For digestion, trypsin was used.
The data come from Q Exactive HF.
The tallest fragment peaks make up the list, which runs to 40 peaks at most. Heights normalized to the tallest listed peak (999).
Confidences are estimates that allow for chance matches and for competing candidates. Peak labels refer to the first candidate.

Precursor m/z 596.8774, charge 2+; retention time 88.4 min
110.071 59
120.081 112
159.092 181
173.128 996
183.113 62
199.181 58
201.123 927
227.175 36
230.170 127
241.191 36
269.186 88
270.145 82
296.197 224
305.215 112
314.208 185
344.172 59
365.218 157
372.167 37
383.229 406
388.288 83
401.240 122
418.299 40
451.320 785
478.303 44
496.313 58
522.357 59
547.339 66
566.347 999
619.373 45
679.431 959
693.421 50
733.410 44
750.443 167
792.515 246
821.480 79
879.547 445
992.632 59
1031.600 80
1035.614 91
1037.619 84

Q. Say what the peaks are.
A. a2 = 173.128; b2-H2O = 183.113; int(II-CO) = 199.181; b2 = 201.123; int(II) = 227.175; b3-H2O = 296.197; tag ion = 305.215; b3 = 314.208; b4-H2O = 383.229; b4 = 401.240; y1 = 451.320; b5-H2O = 496.313; y2 = 566.347; y3 = 679.431; y4 = 792.515; y5 = 879.547; y6 = 992.632

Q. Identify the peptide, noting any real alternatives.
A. SIISLLDK[TMTpro] (very high)

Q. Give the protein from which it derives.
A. Ryanodine receptor 1 (Ryr1, F1LMY4), residues 586 to 593 (shared; other genes: 3).

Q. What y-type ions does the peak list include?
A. y1, y2, y3, y4, y5 and y6.

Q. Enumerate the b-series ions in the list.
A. b2, b3 and b4.

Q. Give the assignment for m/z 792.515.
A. Peak at m/z 792.515, assigned y4: the last 4 residues (LLDK), charge 1+.